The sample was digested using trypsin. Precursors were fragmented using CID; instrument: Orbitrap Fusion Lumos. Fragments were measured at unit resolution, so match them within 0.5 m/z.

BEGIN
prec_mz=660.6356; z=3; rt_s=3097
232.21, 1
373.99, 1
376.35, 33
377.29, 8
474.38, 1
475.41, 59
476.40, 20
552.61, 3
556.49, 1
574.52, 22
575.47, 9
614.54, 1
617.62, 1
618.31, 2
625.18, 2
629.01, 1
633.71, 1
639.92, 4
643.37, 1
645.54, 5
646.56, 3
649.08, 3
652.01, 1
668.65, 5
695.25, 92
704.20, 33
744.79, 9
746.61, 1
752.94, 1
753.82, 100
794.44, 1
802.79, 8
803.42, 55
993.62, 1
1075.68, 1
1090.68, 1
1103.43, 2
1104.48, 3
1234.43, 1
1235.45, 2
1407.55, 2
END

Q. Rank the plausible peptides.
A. (ac)-SDQDHSM(ox)DEMTAVVK(tmt)
Est. probability: 0.90
Other candidates: (ac)-SDQDHSMDEM(ox)TAVVK(tmt) (prob. 0.05)
Positional isomers that this scan does not fully resolve.

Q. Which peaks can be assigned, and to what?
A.
ion	m/z
y1+	376.35
y2+	475.41
y3+	574.52
y4+	645.54
b5+	625.18
b9+	1103.43
b10+	1234.43
b11++	668.65
b12++	704.20
b14++	802.79
y1+ M+1	377.29
y2+ M+1	476.40
y3+ M+1	575.47

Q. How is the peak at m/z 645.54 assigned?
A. The ion observed at m/z 645.54 is y4+. It represents the last 4 residues (AVVK), charge 1+.

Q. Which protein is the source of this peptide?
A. Transcription factor Sp1 (SP1, P08047), residues 2 to 16.

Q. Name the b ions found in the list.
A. b5, b9, b10, b11, b12 and b14.

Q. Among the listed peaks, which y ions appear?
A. y1, y2, y3 and y4.